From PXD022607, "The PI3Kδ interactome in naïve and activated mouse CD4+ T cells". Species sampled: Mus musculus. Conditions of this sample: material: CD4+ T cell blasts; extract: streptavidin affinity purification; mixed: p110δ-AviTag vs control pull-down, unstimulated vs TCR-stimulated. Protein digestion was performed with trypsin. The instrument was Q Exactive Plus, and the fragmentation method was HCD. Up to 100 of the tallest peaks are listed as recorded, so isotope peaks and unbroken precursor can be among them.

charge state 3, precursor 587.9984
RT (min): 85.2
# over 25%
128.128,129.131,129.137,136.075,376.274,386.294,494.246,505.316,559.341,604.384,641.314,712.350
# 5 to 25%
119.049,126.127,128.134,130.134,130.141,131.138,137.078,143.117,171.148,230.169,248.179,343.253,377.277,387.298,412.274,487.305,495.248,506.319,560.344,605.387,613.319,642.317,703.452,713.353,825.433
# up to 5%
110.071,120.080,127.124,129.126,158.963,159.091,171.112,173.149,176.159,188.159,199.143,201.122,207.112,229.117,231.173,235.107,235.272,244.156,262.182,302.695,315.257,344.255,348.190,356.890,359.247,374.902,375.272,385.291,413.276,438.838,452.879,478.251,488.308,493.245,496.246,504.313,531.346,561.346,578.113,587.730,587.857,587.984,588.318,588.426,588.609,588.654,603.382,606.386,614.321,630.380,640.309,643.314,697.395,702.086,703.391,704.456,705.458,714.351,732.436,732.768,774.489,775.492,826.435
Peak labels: 376.274 [y1 +K[TMT6plex]]; 505.316 [y2 +E]; 604.384 [y3 +V]; 302.695 [y3++]; 703.452 [y4 +V]; 774.489 [y5 +A]; 343.253 [b1 +[TMT6plex]-L]; 494.246 [b2 +C[Trioxidation]]; 641.314 [b3 +F]; 712.350 [b4 +A]; 825.433 [b5 +L]; 359.247 [y1-NH3]; 487.305 [y2-H2O]; 244.156 [y2-H2O++]; 315.257 [a1]; 613.319 [a3]; 143.117 [internal AV-CO]; 171.112 [internal AV]; 171.148 [internal VV-CO]; 199.143 [internal VV]; 201.122 [internal VE-CO]; 207.112 [internal YA-CO]; 229.117 [internal VE]; 235.107 [internal YA]; 348.190 [internal ALY]; 120.080 [immonium F]; 136.075 [immonium Y]; 230.169 [whole tag]; 126.127 [reporter]; 127.124 [reporter]; 128.128 [reporter]; 128.134 [reporter]; 129.126 [reporter]; 129.131 [reporter]; 129.137 [reporter]; 130.134 [reporter]; 130.141 [reporter]; 131.138 [reporter]; 137.078 [immonium Y isotope]; 231.173 [whole tag isotope]; 344.255 [b1 isotope]; 377.277 [y1 isotope]; 488.308 [y2-H2O isotope]; 495.248 [b2 isotope]; 506.319 [y2 isotope]; 605.387 [y3 isotope]; 606.386 [y3 2nd isotope]; 614.321 [a3 isotope]; 642.317 [b3 isotope]; 643.314 [b3 2nd isotope]; 704.456 [y4 isotope]; 705.458 [y4 2nd isotope]; 713.353 [b4 isotope]; 714.351 [b4 2nd isotope]; 775.492 [y5 isotope]; 826.435 [b5 isotope]
Likeliest peptide: [TMT6plex]-LC[Trioxidation]FALYAVVEK[TMT6plex]
How sure: 0.90
Theoretical neutral mass: 1760.9788 Da
Matched intensity: 78%
Bonds covered: 10 of 10
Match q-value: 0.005
Observed mass: 1760.973 Da
Order taken from the database: none